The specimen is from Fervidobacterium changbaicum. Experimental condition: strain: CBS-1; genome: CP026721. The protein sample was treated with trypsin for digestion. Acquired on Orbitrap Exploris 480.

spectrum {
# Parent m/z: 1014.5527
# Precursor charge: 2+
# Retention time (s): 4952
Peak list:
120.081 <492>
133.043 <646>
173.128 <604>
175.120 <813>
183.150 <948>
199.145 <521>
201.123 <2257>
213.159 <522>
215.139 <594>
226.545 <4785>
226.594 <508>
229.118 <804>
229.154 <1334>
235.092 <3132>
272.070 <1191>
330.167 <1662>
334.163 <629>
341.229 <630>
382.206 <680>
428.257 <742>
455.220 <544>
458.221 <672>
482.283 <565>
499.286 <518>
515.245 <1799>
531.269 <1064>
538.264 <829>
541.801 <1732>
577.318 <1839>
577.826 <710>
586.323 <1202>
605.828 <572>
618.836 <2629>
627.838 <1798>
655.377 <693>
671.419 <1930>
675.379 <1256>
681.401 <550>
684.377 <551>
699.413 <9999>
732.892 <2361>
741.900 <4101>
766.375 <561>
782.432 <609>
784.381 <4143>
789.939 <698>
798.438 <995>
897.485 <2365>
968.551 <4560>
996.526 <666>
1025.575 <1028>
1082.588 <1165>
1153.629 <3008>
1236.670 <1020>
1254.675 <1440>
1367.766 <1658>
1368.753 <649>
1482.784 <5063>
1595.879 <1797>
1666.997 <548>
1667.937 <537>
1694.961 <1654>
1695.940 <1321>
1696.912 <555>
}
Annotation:
235.092 y2 +TD
334.163 y3 +V
341.229 b3 +RAL
428.257 b4 +S
586.323 b6 +GT
699.413 b7 +L
968.551 b10 +PTA
1025.575 b11 +G
1082.588 b12 +G
541.801 b12++
1153.629 b13 +A
577.318 b13++
1254.675 b14 +T
627.838 b14++
1367.766 b15 +L
684.377 b15++
1482.784 b16 +D
741.900 b16++
1595.879 b17 +I
798.438 b17++
1694.961 b18 +V
681.401 b7-H2O
1236.670 b14-H2O
618.836 b14-H2O++
675.379 b15-H2O++
732.892 b16-H2O++
789.939 b17-NH3++
671.419 a7
173.128 int(LS-CO)
199.145 int(VV)
201.123 int(LS)
213.159 int(IV)
215.139 int(TL)
229.118 int(LD)
330.167 int(TLD)
455.220 int(PTAGGA)
Best candidate: RALSGTLPTAGGATLDIVVTD
P(correct): 99%
Also possible: none in contention
PTMs: none
Chemical formula: C87H150N24O31
Monoisotopic mass: 2027.0899 Da
Explained intensity: 68%
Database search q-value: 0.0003
From protein: Peptidase S8 (CBS1_04240, A0ABX5QRB4)
Position in protein: 457-477
Neutral mass: 2027.091 Da
Peptide ends: one end was not made by the enzyme